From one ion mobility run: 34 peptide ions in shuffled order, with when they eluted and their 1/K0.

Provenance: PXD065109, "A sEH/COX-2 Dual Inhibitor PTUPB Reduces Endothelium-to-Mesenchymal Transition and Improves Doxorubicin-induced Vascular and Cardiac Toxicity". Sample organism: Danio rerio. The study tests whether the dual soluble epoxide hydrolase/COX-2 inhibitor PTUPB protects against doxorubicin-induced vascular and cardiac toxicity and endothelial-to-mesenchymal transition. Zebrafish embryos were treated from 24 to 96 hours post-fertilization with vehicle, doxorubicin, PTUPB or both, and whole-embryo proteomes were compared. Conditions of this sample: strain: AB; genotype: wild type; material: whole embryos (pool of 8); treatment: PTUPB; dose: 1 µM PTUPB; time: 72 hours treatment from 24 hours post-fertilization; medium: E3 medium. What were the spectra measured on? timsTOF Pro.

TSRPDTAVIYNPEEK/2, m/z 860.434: 60.2 min, 1/K0 1.027
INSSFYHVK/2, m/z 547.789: 26.9 min, 1/K0 0.858
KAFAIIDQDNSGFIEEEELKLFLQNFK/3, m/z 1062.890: 68.6 min, 1/K0 1.183
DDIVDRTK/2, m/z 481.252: 19.7 min, 1/K0 0.782
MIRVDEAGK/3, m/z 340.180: 22.7 min, 1/K0 0.685
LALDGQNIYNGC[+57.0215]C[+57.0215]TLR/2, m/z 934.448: 56.5 min, 1/K0 1.089
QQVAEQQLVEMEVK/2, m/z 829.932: 54.2 min, 1/K0 1.074
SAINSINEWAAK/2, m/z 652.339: 56.7 min, 1/K0 0.894
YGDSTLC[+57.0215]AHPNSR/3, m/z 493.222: 21.7 min, 1/K0 0.803
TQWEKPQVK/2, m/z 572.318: 23.4 min, 1/K0 0.869
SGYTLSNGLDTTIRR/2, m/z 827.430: 64.6 min, 1/K0 1.098
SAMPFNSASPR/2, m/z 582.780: 29.4 min, 1/K0 0.841
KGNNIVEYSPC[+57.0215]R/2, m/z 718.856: 26.1 min, 1/K0 0.943
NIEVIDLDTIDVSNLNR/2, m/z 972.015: 66.7 min, 1/K0 1.116
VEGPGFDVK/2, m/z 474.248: 29.6 min, 1/K0 0.775
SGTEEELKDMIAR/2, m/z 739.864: 64.6 min, 1/K0 1.024
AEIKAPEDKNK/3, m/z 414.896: 17.6 min, 1/K0 0.712
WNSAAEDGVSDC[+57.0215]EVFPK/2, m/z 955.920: 55.1 min, 1/K0 1.105
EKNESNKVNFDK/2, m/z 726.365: 18.9 min, 1/K0 0.927
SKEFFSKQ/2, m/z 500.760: 22.7 min, 1/K0 0.797
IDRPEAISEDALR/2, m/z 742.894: 62.8 min, 1/K0 0.987
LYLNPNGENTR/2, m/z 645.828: 28.5 min, 1/K0 0.916
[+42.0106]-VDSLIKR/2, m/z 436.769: 20.3 min, 1/K0 0.757
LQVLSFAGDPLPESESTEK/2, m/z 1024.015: 64.8 min, 1/K0 1.133
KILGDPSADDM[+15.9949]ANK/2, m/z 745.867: 22.7 min, 1/K0 0.969
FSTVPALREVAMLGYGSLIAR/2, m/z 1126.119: 68.5 min, 1/K0 1.328
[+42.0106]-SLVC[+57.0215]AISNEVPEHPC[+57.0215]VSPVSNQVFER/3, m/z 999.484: 66.8 min, 1/K0 1.027
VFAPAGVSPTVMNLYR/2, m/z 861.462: 67.4 min, 1/K0 1.056
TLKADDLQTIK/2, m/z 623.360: 28.4 min, 1/K0 0.923
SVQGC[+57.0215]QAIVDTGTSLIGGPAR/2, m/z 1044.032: 57.6 min, 1/K0 1.185
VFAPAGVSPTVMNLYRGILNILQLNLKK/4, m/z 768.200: 69.8 min, 1/K0 1.005
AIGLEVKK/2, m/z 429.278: 24.9 min, 1/K0 0.781
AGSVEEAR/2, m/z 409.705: 24.3 min, 1/K0 0.747
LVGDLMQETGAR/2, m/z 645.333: 56.3 min, 1/K0 0.903